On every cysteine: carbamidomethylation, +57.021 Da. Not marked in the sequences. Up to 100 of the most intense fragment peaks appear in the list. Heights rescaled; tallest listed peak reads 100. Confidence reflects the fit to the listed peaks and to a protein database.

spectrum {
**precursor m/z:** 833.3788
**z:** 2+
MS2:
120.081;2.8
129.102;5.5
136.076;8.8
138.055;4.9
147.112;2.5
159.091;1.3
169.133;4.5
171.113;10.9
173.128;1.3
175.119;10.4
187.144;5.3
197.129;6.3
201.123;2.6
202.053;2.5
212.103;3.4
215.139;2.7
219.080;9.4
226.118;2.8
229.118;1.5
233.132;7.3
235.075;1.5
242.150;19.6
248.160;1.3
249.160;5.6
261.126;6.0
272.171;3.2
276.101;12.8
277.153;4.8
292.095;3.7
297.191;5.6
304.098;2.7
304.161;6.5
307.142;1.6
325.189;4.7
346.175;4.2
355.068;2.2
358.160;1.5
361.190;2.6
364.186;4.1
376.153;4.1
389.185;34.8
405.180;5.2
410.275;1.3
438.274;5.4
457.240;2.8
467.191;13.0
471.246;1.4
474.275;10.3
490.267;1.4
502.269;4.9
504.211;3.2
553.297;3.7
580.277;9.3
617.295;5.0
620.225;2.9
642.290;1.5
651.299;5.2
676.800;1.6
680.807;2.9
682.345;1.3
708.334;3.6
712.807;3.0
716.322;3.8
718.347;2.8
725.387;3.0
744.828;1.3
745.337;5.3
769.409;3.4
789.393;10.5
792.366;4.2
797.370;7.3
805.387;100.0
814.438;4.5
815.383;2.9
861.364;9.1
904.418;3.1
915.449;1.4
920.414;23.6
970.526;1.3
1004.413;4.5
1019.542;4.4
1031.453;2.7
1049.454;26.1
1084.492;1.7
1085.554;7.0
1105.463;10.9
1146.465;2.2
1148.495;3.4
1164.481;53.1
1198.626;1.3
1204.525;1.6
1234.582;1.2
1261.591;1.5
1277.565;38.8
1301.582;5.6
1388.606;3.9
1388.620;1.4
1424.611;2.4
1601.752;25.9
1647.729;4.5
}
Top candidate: LGAM(+15.99)LDEDPQLM(+31.99)ER (confidence 90%)
Formula: C67H112N18O27S2
Share of listed intensity explained: 66%
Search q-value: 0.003
Protein match: Phragmoplastin DRP1C (DRP1C, Q8LF21)
Precursor neutral mass: 1664.743 Da
Order not fixed by the main ion series: L1-G2
Fragment ions: 805.387 (y(6)), 1164.481 (y(9)), 1277.565 (y(10)), 389.185 (b(4)), 1049.454 (y(8)), 920.414 (y(7)), 242.150 (b(3)), 467.191 (y(3)), 276.101 (internal-GAM(+15.99)), 171.113 (b(2)), 175.119 (y(1)), 474.275 (a(5)), 219.080 (internal-AM(+15.99)), 580.277 (y(4)), 861.364 (b(8)), 233.132 (internal-M(+15.99)L-CO), 797.370 (b(8)-CH4SO), 304.161 (y(2)), 261.126 (internal-M(+15.99)L), 438.274 (b(5)-CH4SO), 405.180 (internal-QLM(+31.99)), 617.295 (b(6)), 502.269 (b(5)), 325.189 (b(4)-CH4SO), 376.153 (internal-M(+15.99)LD), 553.297 (b(6)-CH4SO), 708.334 (y(5)), 712.807 (y(11)^2), 680.807 (y(11)-CH4SO^2), 226.118 (internal-PQ), 1031.453 (y(8)-H2O), 201.123 (internal-LD-CO), 361.190 (a(4)), 1424.611 (y(11)), 1146.465 (y(9)-H2O), 229.118 (internal-LD), 358.160 (internal-LDE)

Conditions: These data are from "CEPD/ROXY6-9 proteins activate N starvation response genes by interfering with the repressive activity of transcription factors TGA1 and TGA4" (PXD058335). The sample was prepared from Arabidopsis thaliana. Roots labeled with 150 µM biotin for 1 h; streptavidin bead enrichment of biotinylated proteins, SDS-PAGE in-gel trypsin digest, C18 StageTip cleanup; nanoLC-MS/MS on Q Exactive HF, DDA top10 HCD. Conditions of this sample: strain: Col-0; material: root; treatment: biotin 150 µM, 1 h; extract: streptavidin pull-down of biotinylated proteins. The protein sample was treated with trypsin for digestion. Spectra from Q Exactive HF. Peaks come from MaxQuant's processed lists, in which most multiply charged fragments are given as 1+.